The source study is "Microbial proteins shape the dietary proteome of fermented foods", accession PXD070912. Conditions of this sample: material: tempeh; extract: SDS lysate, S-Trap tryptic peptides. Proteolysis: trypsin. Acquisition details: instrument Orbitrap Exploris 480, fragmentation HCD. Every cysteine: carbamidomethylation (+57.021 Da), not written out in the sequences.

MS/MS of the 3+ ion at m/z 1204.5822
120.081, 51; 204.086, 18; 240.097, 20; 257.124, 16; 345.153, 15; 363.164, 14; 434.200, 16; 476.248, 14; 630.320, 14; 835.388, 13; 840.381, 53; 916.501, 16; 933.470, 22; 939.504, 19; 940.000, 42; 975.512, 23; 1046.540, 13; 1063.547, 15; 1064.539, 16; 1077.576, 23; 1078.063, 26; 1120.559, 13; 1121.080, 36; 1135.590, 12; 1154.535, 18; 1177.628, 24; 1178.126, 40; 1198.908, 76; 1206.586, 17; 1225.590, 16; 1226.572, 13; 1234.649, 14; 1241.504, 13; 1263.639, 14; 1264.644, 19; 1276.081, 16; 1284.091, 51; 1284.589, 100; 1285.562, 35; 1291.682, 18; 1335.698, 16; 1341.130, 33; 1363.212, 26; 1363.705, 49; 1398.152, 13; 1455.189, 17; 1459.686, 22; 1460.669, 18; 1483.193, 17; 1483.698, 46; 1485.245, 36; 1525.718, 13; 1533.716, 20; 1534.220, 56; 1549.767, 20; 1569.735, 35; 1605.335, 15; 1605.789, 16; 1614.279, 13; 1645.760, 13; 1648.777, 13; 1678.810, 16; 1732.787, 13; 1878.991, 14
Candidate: QQEEENEGSNILSGFAPEFLKEAFGVN[Deamidated]MQIVR - less likely; or QQEEENEGSNILSGFAPEFLKEAFGVNMQ[Deamidated]IVR - less likely
Peak assignments for the leading candidate: 1135.590 y10 | 1264.644 y11 +E | 1878.991 y16 | 940.000 y16^2+ | 975.512 y17^2+ +A | 1077.576 y19^2+ +GF | 1121.080 y20^2+ +S | 1177.628 y21^2+ +L | 1363.212 y25^2+ | 257.124 b2 +QQ | 1483.698 b27^2+ | 240.097 b2-NH3 | 1241.504 b11-NH3 | 1198.908 precursor-NH3^3+ | 120.081 F immonium | 1178.126 y21^2+ iso1 | 1363.705 y25^2+ iso1